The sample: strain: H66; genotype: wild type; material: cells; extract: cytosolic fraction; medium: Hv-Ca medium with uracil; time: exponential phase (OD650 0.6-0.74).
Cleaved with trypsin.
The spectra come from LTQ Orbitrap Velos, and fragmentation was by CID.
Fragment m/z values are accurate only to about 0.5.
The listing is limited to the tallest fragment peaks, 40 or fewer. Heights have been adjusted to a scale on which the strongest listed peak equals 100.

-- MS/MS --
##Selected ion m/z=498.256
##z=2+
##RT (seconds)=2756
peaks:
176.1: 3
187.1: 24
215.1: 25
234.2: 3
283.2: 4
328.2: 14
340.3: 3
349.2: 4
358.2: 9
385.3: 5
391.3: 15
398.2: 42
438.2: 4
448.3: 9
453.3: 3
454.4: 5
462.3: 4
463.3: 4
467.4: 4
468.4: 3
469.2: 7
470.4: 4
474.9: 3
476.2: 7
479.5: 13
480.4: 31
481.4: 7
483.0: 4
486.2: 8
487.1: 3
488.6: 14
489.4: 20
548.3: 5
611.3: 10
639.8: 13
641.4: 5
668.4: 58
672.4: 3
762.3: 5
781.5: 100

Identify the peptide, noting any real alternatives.
DVLGYVDSK - very strong

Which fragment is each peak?
  234.2 y2 +SK
  349.2 y3 +D
  448.3 y4 +V
  611.3 y5 +Y
  668.4 y6 +G
  781.5 y7 +L
  391.3 y7²⁺
  215.1 b2 +DV
  328.2 b3 +L
  385.3 b4 +G
  548.3 b5 +Y
  762.3 b7 +VD
  187.1 a2
  489.4 parent-H2O²⁺

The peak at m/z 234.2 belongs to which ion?
The peak at m/z 234.2 is the ion y2, which here means the last 2 residues (SK), charge 1+.